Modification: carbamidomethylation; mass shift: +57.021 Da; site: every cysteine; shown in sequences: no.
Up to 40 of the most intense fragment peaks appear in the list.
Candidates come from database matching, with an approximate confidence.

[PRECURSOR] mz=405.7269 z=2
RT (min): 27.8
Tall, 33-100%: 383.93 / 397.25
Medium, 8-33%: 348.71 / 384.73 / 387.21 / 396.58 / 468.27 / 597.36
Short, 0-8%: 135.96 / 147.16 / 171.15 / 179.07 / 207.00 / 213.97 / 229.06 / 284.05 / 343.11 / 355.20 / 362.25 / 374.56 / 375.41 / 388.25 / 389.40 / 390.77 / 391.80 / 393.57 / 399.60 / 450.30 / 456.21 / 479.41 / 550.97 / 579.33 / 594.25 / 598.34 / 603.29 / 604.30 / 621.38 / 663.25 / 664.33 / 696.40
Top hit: [Carbamyl]-AVEIAHK
Probability: 0.85
Close rivals: something unlisted (0.15)
Formula: C35H59N11O11 | Calculated monoisotopic mass: 809.4396 Da | Intensity explained: 31% | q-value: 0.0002 | From protein: tRNA hydroxylation protein P2 (trhP2, O32035) | Residues the ladder does not order: none
Peak annotations: 396.58 (prec-H2O^2), 597.36 (y5), 468.27 (y4), 348.71 (y6^2), 696.40 (y6), 343.11 (b3), 664.33 (b6), 355.20 (y3), 579.33 (y5-H2O), 213.97 (b2), 456.21 (b4), 147.16 (y1), 284.05 (y2), 598.34 (y5+i)

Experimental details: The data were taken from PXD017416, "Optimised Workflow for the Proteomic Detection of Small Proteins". The analysed material came from Bacillus subtilis subsp. subtilis str. 168. Experimental condition: strain: 168 trp+; material: cells; extract: Lys-C digest; method: LTQ Orbitrap Elite, CID. MS2 fragmentation method: CID. Low-resolution MS/MS; allow 0.5 m/z on fragment masses.